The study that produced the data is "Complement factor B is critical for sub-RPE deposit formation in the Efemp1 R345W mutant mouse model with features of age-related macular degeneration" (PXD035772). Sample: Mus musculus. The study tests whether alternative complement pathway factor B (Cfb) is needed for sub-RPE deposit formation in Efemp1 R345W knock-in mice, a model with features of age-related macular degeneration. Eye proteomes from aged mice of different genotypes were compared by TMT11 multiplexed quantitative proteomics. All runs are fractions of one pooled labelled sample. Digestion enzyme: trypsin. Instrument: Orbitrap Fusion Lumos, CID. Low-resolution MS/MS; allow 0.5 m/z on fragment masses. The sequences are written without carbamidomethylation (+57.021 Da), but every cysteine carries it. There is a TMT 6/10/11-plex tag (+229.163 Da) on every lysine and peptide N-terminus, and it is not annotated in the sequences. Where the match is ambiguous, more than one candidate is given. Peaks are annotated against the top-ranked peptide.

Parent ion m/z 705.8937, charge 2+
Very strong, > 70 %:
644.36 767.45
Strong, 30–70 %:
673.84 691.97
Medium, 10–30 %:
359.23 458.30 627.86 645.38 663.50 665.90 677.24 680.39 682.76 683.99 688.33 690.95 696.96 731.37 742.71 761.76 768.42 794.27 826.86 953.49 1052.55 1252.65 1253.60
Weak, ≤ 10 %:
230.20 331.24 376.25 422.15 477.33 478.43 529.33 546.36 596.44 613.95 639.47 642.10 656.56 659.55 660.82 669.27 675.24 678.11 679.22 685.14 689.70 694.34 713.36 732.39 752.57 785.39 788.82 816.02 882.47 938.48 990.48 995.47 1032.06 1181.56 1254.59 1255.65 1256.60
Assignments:
a1: 331.24
b1: 359.23
b2: 458.30
y9^2: 477.33
b3: 529.33
b4: 644.36
b4 13C: 645.38
y6: 680.39
prec-H2O^2: 696.96
b5-H2O: 713.36
b5: 731.37
b5 13C: 732.39
y7: 767.45
y7 13C: 768.42
y8: 882.47
y9: 953.49
y10: 1052.55
First choice: EVADSPPPLTR - 99%
PTMs: only the fixed ones
Molecular formula: C59[13C]4H104N15[15N]O20
Observed mass: 1409.773 Da
Order taken from the database: P6-R11